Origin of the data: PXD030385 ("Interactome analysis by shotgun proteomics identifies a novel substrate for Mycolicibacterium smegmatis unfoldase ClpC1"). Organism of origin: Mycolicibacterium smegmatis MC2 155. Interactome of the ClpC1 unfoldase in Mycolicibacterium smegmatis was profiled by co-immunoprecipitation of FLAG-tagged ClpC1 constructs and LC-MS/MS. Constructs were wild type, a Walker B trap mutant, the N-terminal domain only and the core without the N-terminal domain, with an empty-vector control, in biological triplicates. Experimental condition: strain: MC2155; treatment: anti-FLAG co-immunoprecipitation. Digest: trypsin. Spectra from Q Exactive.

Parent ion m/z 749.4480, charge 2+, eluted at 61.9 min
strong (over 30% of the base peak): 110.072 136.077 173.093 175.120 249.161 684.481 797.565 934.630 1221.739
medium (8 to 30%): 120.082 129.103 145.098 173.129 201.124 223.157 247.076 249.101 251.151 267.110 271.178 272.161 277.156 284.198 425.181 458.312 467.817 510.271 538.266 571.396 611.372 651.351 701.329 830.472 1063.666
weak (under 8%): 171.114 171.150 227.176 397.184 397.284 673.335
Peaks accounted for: {"136.077": "imm Y", "249.161": "a2+", "684.481": "y6+", "110.072": "imm H", "797.565": "y7+", "1221.739": "y11+", "934.630": "y8+", "175.120": "y1+", "571.396": "y5+", "458.312": "y4+", "223.157": "internal-HI-CO", "277.156": "b2+", "611.372": "y11++", "1063.666": "y9+", "425.181": "internal-GTEH", "272.161": "internal-IGT", "284.198": "internal-LLG", "467.817": "y8++", "267.110": "internal-EH", "251.151": "internal-HI", "701.329": "b6+", "271.178": "y2-NH3+", "249.101": "internal-EH-H2O", "227.176": "internal-IL", "673.335": "a6+", "171.114": "internal-IG", "397.284": "internal-ILLG"}
Sequences that fit:
* YIGTEHILLGLIR (prob. 99%)
PTMs: none; Formula: C70H116N18O18; Error: +6.6 ppm; Share of listed intensity explained: 80%; Bond coverage: 8 of 12; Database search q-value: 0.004; Taxon: Mycolicibacterium smegmatis; Observed mass: 1496.881 Da; Peptide ends: one end was not made by the enzyme; Order not fixed by the main ion series: Y1-I2, G3-T4, G10-I12